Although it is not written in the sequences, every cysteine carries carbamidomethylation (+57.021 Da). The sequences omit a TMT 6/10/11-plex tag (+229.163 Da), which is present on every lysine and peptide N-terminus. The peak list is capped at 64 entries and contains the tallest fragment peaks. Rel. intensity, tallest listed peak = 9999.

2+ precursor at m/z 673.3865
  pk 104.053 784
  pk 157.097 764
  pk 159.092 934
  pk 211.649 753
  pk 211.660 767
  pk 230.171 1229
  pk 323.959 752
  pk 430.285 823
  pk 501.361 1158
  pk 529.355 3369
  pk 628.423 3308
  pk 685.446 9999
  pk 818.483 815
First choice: VTVVGVGQVGMA - 0.80
Neutral mass: 1344.758 Da
Ions assigned: 430.285 b2; 529.355 b3; 628.423 b4; 685.446 b5; 501.361 a3; 157.097 internal VG; 104.053 immonium M; 230.171 intact tag

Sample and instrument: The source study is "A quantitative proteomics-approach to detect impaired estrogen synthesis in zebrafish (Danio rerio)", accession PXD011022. The origin of the sample is Danio rerio. Conditions of this sample: material: liver; time: 21 days exposure. Digestion was done with trypsin. The measurements were made on Q Exactive.